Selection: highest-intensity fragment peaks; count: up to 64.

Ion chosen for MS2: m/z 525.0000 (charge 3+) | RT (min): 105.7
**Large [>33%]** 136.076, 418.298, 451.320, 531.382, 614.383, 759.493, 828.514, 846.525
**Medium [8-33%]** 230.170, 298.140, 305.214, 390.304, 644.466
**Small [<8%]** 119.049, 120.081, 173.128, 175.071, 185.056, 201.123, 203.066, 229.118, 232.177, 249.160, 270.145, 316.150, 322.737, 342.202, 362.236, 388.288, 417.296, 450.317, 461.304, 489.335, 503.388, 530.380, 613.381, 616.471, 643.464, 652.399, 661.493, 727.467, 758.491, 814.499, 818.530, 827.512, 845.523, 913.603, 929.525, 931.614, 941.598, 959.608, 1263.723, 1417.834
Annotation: y1 +K(tmtpro) 451.320 | y2 +Y 614.383 | y3 +I 727.467 | y4 +S 814.499 | y5 +D 929.525 | b1 +(tmtpro)-I 418.298 | b2 +L 531.382 | b3 +I 644.466 | b4 +D 759.493 | b5 +S 846.525 | b6 +I 959.608 | b5-H2O 828.514 | b6-H2O 941.598 | a1 390.304 | a2 503.388 | a3 616.471 | a5 818.530 | a6 931.614 | int SI-CO 173.128 | int DS-CO 175.071 | int DS-H2O 185.056 | int SI 201.123 | int DS 203.066 | int ID 229.118 | int IDS-H2O 298.140 | int IDS 316.150 | int LID 342.202 | immonium Y 136.076 | cleaved tag 305.214
Best candidate: (tmtpro)-ILIDSIYK(tmtpro)
Posterior probability: 99%
Mods: a TMTpro tag on the N-terminus and a TMTpro tag on K8; Molecular formula: C62[13C]14H127N11[15N]4O19; Explained intensity: 91%; Cleavages seen: 7 of 7; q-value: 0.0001; Protein: 1-phosphatidylinositol 4,5-bisphosphate phosphodiesterase eta-1 (Plch1, Q4KWH5); Position in protein: 64-71; Taxon: Mus musculus

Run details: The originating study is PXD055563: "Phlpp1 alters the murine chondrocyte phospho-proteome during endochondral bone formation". The biological material was derived from Mus musculus. Experimental condition: material: chondrocytes; extract: total protein (unenriched); fraction: 08. The digest was prepared with trypsin. Measured on Orbitrap Fusion Lumos.